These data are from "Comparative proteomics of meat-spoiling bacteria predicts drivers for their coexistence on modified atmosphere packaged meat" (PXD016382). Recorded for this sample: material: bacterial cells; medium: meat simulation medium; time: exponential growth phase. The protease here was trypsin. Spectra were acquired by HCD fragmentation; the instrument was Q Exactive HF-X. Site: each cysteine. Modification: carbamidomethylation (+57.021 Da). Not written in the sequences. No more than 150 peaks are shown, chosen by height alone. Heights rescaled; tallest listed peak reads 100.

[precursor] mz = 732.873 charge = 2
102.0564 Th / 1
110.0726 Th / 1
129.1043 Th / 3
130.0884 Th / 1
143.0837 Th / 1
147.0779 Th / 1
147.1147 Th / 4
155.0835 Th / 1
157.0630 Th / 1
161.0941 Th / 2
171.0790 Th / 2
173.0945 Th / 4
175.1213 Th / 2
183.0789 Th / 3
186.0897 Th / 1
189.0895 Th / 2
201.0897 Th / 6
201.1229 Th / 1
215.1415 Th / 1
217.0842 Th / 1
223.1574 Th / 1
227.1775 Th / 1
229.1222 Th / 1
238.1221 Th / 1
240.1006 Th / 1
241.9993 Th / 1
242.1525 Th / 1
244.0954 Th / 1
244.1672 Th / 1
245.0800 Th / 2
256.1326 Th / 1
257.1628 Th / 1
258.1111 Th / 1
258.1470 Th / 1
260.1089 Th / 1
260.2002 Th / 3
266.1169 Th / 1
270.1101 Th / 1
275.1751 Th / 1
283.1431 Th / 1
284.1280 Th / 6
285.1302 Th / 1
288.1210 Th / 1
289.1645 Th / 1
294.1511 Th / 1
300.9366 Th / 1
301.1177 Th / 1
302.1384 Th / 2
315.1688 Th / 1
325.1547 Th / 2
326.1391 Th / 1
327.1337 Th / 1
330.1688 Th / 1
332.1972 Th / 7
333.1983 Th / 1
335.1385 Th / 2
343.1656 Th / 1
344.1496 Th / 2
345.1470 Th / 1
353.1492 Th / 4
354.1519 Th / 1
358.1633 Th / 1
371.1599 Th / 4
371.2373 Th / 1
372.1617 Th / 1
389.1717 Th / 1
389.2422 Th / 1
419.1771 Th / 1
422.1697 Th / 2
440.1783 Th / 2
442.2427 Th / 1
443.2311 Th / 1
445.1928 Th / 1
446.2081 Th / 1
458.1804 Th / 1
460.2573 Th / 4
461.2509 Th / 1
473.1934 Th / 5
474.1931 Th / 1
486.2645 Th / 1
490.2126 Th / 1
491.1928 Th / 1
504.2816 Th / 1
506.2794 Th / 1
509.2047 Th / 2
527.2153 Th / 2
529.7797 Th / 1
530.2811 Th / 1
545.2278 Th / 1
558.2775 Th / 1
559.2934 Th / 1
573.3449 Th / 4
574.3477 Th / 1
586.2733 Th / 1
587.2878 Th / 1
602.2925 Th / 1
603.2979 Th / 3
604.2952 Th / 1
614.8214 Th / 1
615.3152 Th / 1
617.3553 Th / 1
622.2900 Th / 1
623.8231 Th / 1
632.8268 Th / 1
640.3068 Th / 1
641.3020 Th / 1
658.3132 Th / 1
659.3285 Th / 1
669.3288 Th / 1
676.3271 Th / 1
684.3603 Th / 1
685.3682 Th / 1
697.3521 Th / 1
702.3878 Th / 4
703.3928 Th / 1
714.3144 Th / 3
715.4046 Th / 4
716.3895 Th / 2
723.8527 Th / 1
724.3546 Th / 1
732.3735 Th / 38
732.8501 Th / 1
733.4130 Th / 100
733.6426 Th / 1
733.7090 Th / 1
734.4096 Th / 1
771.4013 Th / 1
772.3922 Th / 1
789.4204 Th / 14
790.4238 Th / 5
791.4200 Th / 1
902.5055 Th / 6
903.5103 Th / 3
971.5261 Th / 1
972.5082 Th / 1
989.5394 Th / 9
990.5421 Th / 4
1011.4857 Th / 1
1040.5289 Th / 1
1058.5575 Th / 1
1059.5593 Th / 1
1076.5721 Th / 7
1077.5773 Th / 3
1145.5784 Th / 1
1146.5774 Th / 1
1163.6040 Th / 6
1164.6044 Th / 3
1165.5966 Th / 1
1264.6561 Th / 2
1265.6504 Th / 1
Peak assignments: 147.1147 is y1 +K; 275.1751 is y2 +Q; 332.1972 is y3 +G; 460.2573 is y4 +Q; 573.3449 is y5 +L; 702.3878 is y6 +E; 789.4204 is y7 +S; 902.5055 is y8 +L; 989.5394 is y9 +S; 1076.5721 is y10 +S; 1163.6040 is y11 +S; 1264.6561 is y12 +T; 632.8268 is y12^2; 201.0897 is b2 +EA; 302.1384 is b3 +T; 389.1717 is b4 +S; 676.3271 is b7 +SSL; 129.1043 is y1-H2O; 130.0884 is y1-NH3; 257.1628 is y2-H2O; 258.1470 is y2-NH3; 315.1688 is y3-NH3; 443.2311 is y4-NH3; 772.3922 is y7-NH3; 971.5261 is y9-H2O; 972.5082 is y9-NH3; 486.2645 is y9-H2O^2; 1058.5575 is y10-H2O; 529.7797 is y10-H2O^2; 623.8231 is y12-H2O^2; 183.0789 is b2-H2O; 284.1280 is b3-H2O; 371.1599 is b4-H2O; 545.2278 is b6-H2O; 658.3132 is b7-H2O; 102.0564 is a1; 173.0945 is a2; 724.3546 is parent-NH3^2; 161.0941 is internal-TS-CO; 171.0790 is internal-TS-H2O; 186.0897 is internal-QG; 189.0895 is internal-TS; 217.0842 is internal-SE; 242.1525 is internal-LQ; 330.1688 is internal-LSE; 285.1302 is b3-H2O iso1; 333.1983 is y3 iso1; 372.1617 is b4-H2O iso1; 530.2811 is y10-H2O^2 iso1; 574.3477 is y5 iso1; 703.3928 is y6 iso1; 790.4238 is y7 iso1; 791.4200 is y7 iso2; 903.5103 is y8 iso1; 990.5421 is y9 iso1; 1077.5773 is y10 iso1; 1164.6044 is y11 iso1; 1265.6504 is y12 iso1
Leading candidate: EATSSSLSELQGQK, probability 0.99
Mods: none | Formula: C59H101N17O26 | Intensity explained: 38% | Bond coverage: 12 of 13 | Protein: Large ribosomal subunit protein bL9 (rplI, A0AAW9K4U2) | Species: Carnobacterium maltaromaticum | Neutral mass: 1463.731 Da | Order not fixed by the main ion series: E1-A2